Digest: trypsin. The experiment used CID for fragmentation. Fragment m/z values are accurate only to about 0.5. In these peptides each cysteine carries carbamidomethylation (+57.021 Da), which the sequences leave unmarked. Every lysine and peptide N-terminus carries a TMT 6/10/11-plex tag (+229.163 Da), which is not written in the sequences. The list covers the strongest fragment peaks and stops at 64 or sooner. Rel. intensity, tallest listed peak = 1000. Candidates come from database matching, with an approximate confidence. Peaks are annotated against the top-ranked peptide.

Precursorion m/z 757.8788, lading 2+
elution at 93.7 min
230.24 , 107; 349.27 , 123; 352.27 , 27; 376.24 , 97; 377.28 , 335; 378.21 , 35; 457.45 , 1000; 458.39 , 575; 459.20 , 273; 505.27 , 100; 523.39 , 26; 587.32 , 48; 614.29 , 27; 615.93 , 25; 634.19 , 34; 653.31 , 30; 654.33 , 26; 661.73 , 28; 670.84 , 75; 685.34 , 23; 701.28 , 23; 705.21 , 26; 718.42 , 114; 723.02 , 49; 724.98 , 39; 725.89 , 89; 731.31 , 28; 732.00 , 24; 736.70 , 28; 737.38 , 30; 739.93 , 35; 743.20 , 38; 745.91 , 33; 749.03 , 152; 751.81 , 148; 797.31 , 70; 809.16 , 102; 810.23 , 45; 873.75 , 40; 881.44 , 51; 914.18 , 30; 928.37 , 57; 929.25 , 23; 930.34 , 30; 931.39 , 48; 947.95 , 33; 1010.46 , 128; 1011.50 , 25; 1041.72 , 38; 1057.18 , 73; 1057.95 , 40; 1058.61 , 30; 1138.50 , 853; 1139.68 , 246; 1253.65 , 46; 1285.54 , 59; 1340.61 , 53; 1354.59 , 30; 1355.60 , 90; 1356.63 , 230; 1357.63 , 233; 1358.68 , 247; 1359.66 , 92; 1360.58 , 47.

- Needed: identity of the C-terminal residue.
  R, that is, arginine.

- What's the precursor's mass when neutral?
  With 1.00728 as the proton mass, (m/z − 1.00728) × 2 = 1513.743 Da.

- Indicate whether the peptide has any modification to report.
  No, none.

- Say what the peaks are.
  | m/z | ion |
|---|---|
| 349.27 | a(1) |
| 376.24 | y(3) |
| 377.28 | b(1) |
| 378.21 | b(1)+i |
| 505.27 | y(4) |
| 587.32 | b(3) |
| 718.42 | b(4) |
| 749.03 | precursor-H2O(2+) |
| 797.31 | y(6) |
| 881.44 | b(5) |
| 928.37 | y(7) |
| 929.25 | y(7)+i |
| 1010.46 | b(6) |
| 1011.50 | b(6)+i |
| 1138.50 | y(9) |
| 1139.68 | y(9)+i |
| 1253.65 | b(8) |
| 1340.61 | b(9) |

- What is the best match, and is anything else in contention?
  FPLMYEENSR
P(correct): 99%
Could also be: none found

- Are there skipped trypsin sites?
  There are none.

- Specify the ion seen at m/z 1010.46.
  m/z 1010.46 is assigned as b(6), that is, the first 6 residues (FPLMYE), charge 1+.